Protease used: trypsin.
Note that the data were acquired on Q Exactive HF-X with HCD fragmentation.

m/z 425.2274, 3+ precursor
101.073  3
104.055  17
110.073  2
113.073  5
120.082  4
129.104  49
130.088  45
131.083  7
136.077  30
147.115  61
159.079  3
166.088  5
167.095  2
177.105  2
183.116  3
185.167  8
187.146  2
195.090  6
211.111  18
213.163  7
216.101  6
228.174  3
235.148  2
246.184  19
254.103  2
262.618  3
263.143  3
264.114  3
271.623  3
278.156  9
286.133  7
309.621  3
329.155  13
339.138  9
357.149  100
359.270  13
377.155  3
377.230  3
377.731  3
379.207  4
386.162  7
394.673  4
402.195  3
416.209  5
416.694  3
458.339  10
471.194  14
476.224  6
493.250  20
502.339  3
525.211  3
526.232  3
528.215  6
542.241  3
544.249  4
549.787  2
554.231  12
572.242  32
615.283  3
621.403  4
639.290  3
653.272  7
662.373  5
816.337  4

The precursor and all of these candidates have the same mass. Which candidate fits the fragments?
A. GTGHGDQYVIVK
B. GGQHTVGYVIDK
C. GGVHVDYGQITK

The answer is A, GTGHGDQYVIVK.

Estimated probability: 99%
Peak labels: Q immonium (101.07), H immonium (110.07), y(1)-H2O (129.10), y(1)-NH3 (130.09), a(2) (131.08), Y immonium (136.08), y(1) (147.12), b(2) (159.08), b(3) (216.10), y(2)-H2O (228.17), y(2) (246.18), b(6)-H2O++ (254.10), y(3) (359.27), y(4) (458.34), b(6) (525.21), y(10)-NH3++ (549.79), y(5) (621.40), b(7) (653.27), b(8) (816.34)